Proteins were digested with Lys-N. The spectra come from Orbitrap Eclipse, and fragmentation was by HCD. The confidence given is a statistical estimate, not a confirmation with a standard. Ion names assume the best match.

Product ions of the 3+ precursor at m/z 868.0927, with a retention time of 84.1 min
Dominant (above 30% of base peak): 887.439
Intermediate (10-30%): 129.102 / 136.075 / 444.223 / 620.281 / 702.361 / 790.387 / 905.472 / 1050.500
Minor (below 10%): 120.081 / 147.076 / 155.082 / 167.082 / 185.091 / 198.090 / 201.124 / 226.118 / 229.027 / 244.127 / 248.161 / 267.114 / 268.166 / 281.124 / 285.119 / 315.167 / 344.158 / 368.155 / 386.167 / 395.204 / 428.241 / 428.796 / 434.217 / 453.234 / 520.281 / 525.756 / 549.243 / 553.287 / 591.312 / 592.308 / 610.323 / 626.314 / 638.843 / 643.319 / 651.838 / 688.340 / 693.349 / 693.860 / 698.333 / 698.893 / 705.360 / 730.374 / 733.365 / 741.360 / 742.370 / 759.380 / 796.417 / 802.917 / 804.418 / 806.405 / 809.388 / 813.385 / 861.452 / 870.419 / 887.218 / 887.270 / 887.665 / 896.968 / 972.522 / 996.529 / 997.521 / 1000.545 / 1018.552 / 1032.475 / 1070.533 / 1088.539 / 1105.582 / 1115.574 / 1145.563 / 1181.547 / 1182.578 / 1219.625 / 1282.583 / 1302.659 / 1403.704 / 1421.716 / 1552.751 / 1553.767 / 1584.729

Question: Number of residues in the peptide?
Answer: The peptide is 24 residues long.

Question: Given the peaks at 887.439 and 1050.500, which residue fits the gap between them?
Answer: The two peaks differ by 163.061; this matches tyrosine (Y), residue mass 163.063.

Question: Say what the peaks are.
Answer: 147.08: y1 +Q, 434.22: y3 +RM, 549.24: y4 +D, 620.28: y5 +A, 733.37: y6 +I, 790.39: y7 +G, 887.44: y8 +P, 444.22: y8²⁺, 1050.50: y9 +Y, 525.76: y9²⁺, 1181.55: y10 +M, 1282.58: y11 +T, 1584.73: y15, 244.13: b2 +KD, 520.28: b4 +LY, 591.31: b5 +A, 705.36: b6 +N, 806.41: b7 +T, 905.47: b8 +V, 453.23: b8²⁺, 1018.55: b9 +L, 1105.58: b10 +S, 1219.63: b12 +GG, 610.32: b12²⁺, 1421.72: b14 +TT, 1552.75: b15 +M, 870.42: y8-NH3, 1032.48: y9-H2O, 226.12: b2-H2O, 688.34: b6-NH3, 1000.55: b9-H2O, 1145.56: b11-NH3, 1302.66: b13-H2O, 651.84: b13-H2O²⁺, 1403.70: b14-H2O, 702.36: b14-H2O²⁺, 155.08: int PG, 201.12: int TV, 268.17: int PGI, 315.17: int NTV, 136.08: imm(Y), 1553.77: b15 13C

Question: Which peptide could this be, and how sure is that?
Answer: KDLYANTVLSGGTTMYPGIADRMQ
Probability correct: 99%

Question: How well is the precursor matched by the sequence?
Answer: theoretical_mz=868.0928; error=-0.2 ppm.

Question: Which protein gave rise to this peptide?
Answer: Actin, cytoplasmic 2 (ACTG1, P63261), residues 291 to 314; the same sequence is also encoded elsewhere (other genes: 1).

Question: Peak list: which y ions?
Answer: y1, y3, y4, y5, y6, y7, y8, y9, y10, y11 and y15.